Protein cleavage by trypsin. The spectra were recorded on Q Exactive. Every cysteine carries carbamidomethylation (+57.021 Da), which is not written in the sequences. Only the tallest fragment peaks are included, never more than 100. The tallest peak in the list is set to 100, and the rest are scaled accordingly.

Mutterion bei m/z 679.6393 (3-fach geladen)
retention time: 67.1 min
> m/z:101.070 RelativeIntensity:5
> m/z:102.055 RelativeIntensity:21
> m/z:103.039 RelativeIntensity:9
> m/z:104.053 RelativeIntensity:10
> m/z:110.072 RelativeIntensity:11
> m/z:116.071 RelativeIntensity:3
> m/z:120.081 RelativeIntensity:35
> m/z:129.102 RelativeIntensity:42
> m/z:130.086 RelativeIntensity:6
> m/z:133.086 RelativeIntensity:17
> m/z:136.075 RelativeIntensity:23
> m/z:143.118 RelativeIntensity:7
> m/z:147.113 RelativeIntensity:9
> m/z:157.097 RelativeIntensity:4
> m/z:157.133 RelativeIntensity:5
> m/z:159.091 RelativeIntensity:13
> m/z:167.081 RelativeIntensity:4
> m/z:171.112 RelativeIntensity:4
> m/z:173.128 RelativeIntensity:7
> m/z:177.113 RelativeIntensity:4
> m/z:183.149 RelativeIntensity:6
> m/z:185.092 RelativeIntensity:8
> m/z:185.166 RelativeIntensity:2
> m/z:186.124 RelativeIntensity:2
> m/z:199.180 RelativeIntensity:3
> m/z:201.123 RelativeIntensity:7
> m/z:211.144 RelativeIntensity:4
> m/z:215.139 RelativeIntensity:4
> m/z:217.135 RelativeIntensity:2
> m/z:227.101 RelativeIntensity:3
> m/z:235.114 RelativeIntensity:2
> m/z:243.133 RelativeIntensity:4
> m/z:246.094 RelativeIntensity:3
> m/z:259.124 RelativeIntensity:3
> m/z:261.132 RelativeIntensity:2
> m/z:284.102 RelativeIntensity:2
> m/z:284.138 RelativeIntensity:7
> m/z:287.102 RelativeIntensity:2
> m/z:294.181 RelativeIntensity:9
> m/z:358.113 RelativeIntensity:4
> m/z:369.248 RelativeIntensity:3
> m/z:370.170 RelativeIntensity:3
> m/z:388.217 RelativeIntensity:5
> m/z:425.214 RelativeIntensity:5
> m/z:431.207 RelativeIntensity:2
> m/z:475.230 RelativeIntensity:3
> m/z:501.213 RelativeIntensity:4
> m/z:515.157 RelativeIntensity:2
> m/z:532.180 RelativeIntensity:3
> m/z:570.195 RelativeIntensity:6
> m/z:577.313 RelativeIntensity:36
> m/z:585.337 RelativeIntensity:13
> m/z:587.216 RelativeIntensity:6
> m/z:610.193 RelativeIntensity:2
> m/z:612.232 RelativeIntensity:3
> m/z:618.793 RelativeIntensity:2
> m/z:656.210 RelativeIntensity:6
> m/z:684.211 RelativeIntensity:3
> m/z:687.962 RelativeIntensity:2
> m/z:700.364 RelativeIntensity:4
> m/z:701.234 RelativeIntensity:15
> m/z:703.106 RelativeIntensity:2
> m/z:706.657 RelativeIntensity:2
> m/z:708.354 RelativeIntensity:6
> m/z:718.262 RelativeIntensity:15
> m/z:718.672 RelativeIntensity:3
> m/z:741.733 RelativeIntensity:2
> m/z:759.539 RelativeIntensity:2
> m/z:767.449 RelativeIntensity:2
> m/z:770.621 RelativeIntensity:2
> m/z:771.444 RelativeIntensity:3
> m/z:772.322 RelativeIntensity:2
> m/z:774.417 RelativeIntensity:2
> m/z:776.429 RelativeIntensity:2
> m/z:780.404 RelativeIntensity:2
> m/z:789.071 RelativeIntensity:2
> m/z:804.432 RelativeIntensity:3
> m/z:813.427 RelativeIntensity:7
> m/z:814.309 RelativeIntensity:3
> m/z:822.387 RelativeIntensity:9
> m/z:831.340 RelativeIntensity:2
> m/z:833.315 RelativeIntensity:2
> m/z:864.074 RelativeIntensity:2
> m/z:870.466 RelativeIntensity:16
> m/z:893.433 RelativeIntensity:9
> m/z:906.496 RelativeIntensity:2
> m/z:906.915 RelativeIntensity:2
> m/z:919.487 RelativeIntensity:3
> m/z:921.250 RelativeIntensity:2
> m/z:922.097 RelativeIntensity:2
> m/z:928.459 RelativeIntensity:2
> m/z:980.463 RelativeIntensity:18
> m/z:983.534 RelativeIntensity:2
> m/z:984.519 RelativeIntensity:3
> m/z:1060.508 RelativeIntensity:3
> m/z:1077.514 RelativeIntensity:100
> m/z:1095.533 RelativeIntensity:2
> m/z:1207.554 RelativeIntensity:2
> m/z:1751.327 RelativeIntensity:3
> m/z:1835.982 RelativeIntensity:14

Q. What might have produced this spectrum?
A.
#1 WNGDNMLEPSANMPWFK 99%

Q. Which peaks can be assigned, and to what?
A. 102.055 (immonium E), 104.053 (immonium M), 120.081 (immonium F), 129.102 (y1-H2O), 130.086 (y1-NH3), 147.113 (y1), 157.097 (int(PS-CO)), 159.091 (immonium W), 167.081 (int(PS-H2O)), 185.092 (int(PS)), 215.139 (int(LE-CO)), 227.101 (int(EP)), 243.133 (int(LE)), 284.102 (b2-NH3), 284.138 (int(PW)), 294.181 (y2), 370.170 (int(PSAN)), 431.207 (int(PWF)), 501.213 (int(PSANM)), 570.195 (b5-NH3), 577.313 (y4), 587.216 (b5), 701.234 (b6-NH3), 708.354 (y5), 718.262 (b6), 814.309 (b7-NH3), 822.387 (y6), 831.340 (b7), 893.433 (y7), 980.463 (y8), 1077.514 (y9)

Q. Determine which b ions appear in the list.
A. b5, b6 and b7.

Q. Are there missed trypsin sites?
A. Zero missed sites.